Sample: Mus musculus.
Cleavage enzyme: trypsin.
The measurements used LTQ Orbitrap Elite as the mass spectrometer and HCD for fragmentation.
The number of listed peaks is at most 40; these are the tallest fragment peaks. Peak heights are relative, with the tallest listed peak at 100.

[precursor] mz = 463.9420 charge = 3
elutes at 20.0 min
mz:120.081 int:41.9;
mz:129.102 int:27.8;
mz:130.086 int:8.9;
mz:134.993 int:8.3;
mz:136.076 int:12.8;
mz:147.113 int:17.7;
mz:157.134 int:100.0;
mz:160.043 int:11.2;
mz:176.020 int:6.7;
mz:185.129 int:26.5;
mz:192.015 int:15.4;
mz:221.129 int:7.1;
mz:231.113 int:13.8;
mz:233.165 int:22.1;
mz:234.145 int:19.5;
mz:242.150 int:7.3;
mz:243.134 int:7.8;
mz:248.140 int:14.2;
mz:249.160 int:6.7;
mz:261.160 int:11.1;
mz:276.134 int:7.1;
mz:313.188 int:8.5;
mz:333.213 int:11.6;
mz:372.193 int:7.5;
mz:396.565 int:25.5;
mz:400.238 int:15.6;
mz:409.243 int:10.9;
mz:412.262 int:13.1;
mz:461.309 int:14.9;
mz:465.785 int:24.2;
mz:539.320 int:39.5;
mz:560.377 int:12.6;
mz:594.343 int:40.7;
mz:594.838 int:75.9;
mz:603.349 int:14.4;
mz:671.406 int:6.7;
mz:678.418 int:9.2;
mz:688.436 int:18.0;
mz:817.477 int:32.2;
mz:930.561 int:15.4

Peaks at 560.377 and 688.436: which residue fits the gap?
Peak-to-peak difference 128.059; matches glutamine (Q), residue mass 128.059.

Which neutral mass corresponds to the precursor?
1388.804 Da. Working: subtract the proton mass 1.00728 from the m/z, then multiply by 3.

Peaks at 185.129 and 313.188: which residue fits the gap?
The gap amounts to 128.059; the matching residue is glutamine (Q) at residue mass 128.059.

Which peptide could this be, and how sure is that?
* ALQFLEQVKVSK [0.99]

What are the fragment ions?
147.113 -> y(1) +K, 234.145 -> y(2) +S, 333.213 -> y(3) +V, 461.309 -> y(4) +K, 560.377 -> y(5) +V, 688.436 -> y(6) +Q, 817.477 -> y(7) +E, 409.243 -> y(7)++, 930.561 -> y(8) +L, 465.785 -> y(8)++, 539.320 -> y(9)++ +F, 603.349 -> y(10)++ +Q, 185.129 -> b(2) +AL, 313.188 -> b(3) +Q, 129.102 -> y(1)-H2O, 130.086 -> y(1)-NH3, 671.406 -> y(6)-NH3, 400.238 -> y(7)-H2O++, 594.343 -> y(10)-H2O++, 594.838 -> y(10)-NH3++, 157.134 -> a(2), 233.165 -> int(FL-CO), 242.150 -> int(LQ), 243.134 -> int(LE), 248.140 -> int(QF-CO), 261.160 -> int(FL), 276.134 -> int(QF), 120.081 -> Imm-F